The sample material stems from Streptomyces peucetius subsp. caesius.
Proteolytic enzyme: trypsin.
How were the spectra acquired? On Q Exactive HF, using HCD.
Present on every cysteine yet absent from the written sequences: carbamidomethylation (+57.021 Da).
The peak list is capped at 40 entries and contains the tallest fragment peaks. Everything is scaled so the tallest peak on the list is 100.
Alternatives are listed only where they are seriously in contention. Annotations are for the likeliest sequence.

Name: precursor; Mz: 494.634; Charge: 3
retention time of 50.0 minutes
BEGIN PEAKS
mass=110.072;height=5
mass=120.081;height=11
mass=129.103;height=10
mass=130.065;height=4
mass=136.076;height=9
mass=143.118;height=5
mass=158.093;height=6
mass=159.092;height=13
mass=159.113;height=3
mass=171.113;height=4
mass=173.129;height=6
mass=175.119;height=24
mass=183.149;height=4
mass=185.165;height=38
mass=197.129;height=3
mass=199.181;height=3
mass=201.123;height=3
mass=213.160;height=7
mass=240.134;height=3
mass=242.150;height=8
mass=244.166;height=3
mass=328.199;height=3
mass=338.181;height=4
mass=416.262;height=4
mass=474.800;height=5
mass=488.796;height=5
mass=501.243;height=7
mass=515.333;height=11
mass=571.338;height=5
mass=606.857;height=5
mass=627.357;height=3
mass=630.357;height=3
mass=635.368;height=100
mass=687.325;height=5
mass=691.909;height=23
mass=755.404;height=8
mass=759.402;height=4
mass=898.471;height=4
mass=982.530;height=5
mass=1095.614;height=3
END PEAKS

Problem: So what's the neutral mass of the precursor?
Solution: Computed: 1480.880 Da. Method: (m/z − 1.00728) × 3.

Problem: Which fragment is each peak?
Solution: y1 +R = 175.12, y4 +AGL = 416.26, y5 +V = 515.33, y6 +D = 630.36, y7 +E = 759.40, y10^2+ +LLR = 571.34, y11^2+ +A = 606.86, y12^2+ +G = 635.37, y13^2+ +L = 691.91, b2 +VL = 213.16, y1-NH3 = 158.09, y3-NH3 = 328.20, y8-NH3 = 898.47, a2 = 185.17, LG-CO internal = 143.12, LG internal = 171.11, LGA internal = 242.15

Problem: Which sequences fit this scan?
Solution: VLGALLREDVAGLR
Probability: 99%
Also possible: -

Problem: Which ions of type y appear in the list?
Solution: y1, y4, y5, y6, y7, y10, y11, y12 and y13.

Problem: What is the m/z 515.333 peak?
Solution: At m/z 515.333: y5, corresponding to the last 5 residues (VAGLR), charge 1+.

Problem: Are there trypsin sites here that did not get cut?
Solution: Missed cleavage count: 1; located after R7.